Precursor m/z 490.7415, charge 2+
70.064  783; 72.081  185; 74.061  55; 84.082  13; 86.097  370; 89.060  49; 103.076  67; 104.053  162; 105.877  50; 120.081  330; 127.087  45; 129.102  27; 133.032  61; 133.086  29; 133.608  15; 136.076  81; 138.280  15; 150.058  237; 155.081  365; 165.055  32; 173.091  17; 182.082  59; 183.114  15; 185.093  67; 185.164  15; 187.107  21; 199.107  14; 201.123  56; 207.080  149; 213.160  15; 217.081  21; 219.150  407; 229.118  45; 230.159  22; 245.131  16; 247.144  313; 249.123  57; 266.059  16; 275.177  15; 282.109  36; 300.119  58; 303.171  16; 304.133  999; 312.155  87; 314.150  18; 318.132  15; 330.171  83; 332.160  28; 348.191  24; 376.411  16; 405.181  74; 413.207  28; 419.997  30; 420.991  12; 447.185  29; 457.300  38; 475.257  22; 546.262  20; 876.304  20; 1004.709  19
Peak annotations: 150.058 is y1; 207.080 is y2; 304.133 is y3; 405.181 is y4; 247.144 is b2; 475.257 is b4; 219.150 is a2; 127.087 is PG-CO internal; 155.081 is PG internal; 185.164 is VI-CO internal; 199.107 is TP internal; 201.123 is ID-CO internal; 213.160 is VI internal; 217.081 is DT internal; 229.118 is ID internal; 300.119 is DTT-H2O internal; 318.132 is DTT internal; 70.064 is immonium P; 72.081 is immonium V; 74.061 is immonium T; 86.097 is immonium L/I; 104.053 is immonium M; 120.081 is immonium F
Top hit: FVIDTTPGM
Confidence: secure, 99%
Other candidates: -
Modified residues: none; Theoretical neutral mass: 979.4685 Da; Precursor error: -0.0 ppm; Share of listed intensity explained: 79%; Backbone bonds with an ion: 6 of 8; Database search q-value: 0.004

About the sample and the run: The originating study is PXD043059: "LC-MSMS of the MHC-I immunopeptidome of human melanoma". Taxonomy: Homo sapiens. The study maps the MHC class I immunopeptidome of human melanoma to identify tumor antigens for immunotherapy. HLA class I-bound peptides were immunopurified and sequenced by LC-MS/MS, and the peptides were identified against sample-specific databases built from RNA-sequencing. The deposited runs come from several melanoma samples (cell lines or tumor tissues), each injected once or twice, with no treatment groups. The analysis was done without digesting the sample with a protease. The measurements were made on orbitrap.